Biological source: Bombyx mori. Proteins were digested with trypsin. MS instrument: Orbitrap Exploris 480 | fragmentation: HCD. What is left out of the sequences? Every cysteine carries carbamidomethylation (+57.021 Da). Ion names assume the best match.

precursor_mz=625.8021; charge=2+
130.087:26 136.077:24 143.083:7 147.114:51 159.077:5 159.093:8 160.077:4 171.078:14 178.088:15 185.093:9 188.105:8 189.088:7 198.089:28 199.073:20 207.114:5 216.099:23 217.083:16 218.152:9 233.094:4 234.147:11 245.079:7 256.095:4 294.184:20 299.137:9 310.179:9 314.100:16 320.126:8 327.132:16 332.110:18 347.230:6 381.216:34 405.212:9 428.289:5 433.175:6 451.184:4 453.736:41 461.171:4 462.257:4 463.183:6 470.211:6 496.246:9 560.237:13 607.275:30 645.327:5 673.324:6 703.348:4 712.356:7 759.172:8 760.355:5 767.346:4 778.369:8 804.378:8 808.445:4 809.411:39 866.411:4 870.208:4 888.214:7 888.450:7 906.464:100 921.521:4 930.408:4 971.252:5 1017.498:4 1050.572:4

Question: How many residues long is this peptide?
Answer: 12 residues long.

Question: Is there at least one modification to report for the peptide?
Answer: No, none to report.

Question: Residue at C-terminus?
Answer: Lysine [K].

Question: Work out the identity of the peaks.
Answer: 130.087 is y1-NH3, 136.077 is Imm-Y, 147.114 is y1, 159.077 is int(AS), 185.093 is int(PS), 188.105 is a3, 189.088 is int(SE-CO), 198.089 is b3-H2O, 199.073 is int(SE-H2O), 216.099 is b3, 217.083 is int(SE), 234.147 is y2, 327.132 is b4-H2O, 347.230 is y3, 405.212 is y7^2, 453.736 is y8^2, 462.257 is y4, 463.183 is int(PSYD), 560.237 is int(PPSYD), 673.324 is int(PPSYDL), 712.356 is y6, 809.411 is y7, 888.450 is y8-H2O, 906.464 is y8, 1017.498 is y9-H2O

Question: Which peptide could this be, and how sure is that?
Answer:
1. GASEPPSYDLSK (0.99)

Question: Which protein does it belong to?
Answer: Egg-specific protein (693022, Q17219), residues 478 to 489.

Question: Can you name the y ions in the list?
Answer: y1, y2, y3, y4, y6, y7 and y8.